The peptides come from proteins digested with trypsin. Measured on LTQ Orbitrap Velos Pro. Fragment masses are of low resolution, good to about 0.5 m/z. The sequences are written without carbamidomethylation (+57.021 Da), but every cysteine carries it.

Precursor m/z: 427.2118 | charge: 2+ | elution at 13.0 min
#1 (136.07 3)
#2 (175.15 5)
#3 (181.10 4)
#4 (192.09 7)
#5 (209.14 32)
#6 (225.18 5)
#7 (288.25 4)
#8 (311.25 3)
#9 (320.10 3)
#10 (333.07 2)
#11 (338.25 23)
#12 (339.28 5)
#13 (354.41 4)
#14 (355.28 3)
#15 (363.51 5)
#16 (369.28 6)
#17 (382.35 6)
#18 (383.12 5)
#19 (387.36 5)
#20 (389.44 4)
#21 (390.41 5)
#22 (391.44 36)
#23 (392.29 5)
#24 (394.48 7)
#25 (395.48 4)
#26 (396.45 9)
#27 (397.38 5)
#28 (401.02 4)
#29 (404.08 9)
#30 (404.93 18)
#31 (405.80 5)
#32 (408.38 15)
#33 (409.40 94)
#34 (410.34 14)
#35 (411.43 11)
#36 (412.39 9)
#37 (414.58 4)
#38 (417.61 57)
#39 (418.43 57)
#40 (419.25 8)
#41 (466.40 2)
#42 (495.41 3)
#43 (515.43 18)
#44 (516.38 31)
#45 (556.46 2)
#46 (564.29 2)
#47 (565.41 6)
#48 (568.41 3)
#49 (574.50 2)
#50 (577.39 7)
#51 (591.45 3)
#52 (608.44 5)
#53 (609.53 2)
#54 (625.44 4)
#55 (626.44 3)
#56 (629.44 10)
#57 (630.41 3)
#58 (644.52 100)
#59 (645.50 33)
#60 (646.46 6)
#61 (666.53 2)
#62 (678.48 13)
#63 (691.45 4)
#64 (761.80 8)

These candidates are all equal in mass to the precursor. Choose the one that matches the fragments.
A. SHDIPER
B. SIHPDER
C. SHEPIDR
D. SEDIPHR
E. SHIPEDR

Best fit: E
b and y ion matches: 4 for A, 4 for B, 5 for C, 2 for D and 7 for E.

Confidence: 95%
Annotated peaks: 516.38: y4, 338.25: b3, 629.44: y5, 225.18: b2, 175.15: y1, 630.41: y5 M+1, 564.29: b5